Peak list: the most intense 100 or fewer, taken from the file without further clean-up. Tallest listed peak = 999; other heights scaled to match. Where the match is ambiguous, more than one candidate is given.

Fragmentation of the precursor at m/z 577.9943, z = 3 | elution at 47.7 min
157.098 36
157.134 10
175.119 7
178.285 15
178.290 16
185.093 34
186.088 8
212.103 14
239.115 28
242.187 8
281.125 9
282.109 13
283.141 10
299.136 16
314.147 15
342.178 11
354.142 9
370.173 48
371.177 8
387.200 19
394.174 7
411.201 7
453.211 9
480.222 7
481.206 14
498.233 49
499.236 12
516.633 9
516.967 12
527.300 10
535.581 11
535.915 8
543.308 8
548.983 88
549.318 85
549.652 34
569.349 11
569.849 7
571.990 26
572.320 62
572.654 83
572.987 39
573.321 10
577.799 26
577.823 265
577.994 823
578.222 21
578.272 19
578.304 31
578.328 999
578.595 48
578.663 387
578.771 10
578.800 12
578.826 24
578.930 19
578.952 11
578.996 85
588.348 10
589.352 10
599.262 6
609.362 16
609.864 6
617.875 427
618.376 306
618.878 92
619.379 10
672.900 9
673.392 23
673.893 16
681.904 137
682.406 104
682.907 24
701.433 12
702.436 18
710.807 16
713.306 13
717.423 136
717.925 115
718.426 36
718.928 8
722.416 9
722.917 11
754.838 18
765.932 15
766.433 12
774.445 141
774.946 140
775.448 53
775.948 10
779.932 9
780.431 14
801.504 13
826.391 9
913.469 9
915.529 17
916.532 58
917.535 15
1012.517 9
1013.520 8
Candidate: SPNAQPALQAVINRPR
Chance of being right: 99%
Mods: none | Formula: C74H126N26O22 | Intensity explained: 59% | Backbone bonds with an ion: 7 of 15 | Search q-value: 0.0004 | Protein's organism: Escherichia coli
Annotated peaks:
* 175.119 = y1
* 569.349 = y10^2+
* 617.875 = y11^2+
* 681.904 = y12^2+
* 717.423 = y13^2+
* 774.445 = y14^2+
* 516.633 = y14^3+
* 548.983 = y15^3+
* 185.093 = b2
* 299.136 = b3
* 370.173 = b4
* 498.233 = b5
* 609.362 = y11-NH3^2+
* 673.392 = y12-NH3^2+
* 765.932 = y14-NH3^2+
* 281.125 = b3-H2O
* 282.109 = b3-NH3
* 480.222 = b5-H2O
* 481.206 = b5-NH3
* 157.098 = a2
* 342.178 = a4
* 571.990 = precursor-H2O^3+
* 572.320 = precursor-NH3^3+
* 577.994 = precursor^3+
* 186.088 = internal NA
* 212.103 = internal PN
* 283.141 = internal PNA
* 314.147 = internal NAQ
* 411.201 = internal PNAQ
* 371.177 = b4 13C
* 499.236 = b5 13C
* 516.967 = y14^3+ 13C
* 549.318 = y15^3+ 13C
* 549.652 = y15^3+ 13C2
* 569.849 = y10^2+ 13C
* 572.654 = precursor-NH3^3+ 13C
* 572.987 = precursor-NH3^3+ 13C2
* 573.321 = precursor-NH3^3+ 13C3
* 609.864 = y11-NH3^2+ 13C
* 618.376 = y11^2+ 13C
* 618.878 = y11^2+ 13C2
* 619.379 = y11^2+ 13C3
* 673.893 = y12-NH3^2+ 13C
* 682.406 = y12^2+ 13C
* 682.907 = y12^2+ 13C2
* 717.925 = y13^2+ 13C
* 718.426 = y13^2+ 13C2
* 718.928 = y13^2+ 13C3
* 766.433 = y14-NH3^2+ 13C
* 774.946 = y14^2+ 13C
* 775.448 = y14^2+ 13C2
* 775.948 = y14^2+ 13C3

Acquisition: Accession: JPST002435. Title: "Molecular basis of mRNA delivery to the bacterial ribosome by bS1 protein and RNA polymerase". Species: Escherichia coli. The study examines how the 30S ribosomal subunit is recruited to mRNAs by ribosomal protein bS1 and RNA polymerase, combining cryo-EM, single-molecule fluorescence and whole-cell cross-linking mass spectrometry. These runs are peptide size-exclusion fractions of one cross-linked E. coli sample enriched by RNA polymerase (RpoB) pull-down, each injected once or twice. The sample: fraction: peptide SEC fraction 11. Peptides were produced with trypsin as the protease. Data were collected with HCD fragmentation on Orbitrap Fusion Lumos.